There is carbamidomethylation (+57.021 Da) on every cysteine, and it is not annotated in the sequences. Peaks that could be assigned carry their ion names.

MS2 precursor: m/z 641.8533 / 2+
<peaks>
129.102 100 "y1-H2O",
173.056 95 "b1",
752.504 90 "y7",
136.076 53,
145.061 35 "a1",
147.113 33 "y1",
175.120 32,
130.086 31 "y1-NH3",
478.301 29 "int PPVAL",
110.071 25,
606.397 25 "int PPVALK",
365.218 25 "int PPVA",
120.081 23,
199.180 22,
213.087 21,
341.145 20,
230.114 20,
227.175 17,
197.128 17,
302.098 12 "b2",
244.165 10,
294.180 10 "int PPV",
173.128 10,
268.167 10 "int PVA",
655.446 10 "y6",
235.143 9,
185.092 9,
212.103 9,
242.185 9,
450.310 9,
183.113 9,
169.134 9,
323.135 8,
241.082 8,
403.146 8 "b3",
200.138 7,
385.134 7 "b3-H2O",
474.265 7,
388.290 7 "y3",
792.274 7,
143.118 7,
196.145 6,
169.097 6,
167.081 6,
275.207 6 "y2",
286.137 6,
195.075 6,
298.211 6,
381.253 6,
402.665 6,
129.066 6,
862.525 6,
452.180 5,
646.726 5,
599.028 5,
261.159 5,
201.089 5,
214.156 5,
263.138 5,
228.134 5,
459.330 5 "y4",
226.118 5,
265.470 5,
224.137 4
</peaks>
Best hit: [Carbamyl]-EETQPPVALKK [very likely]
Modified residues: carbamylation on the N-terminus | Molecular formula: C56H95N15O19 | Theoretical neutral mass: 1281.6929 Da | Cleavages seen: 9 of 10 | Protein match: SERPINE1 mRNA-binding protein 1 (SERBP1, Q8NC51) | Observed mass: 1281.692 Da | Residues whose order the peaks leave open: P6-V7

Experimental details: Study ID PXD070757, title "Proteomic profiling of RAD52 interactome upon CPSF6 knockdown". Source species: Homo sapiens. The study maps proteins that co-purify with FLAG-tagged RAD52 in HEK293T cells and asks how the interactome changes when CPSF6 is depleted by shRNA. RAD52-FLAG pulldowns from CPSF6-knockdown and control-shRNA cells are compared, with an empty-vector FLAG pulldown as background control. Sample details: strain: HEK293T; material: cells; genotype: control shRNA; extract: anti-FLAG immunoprecipitation. Protease: trypsin. Instrument and fragmentation method: Q Exactive, HCD.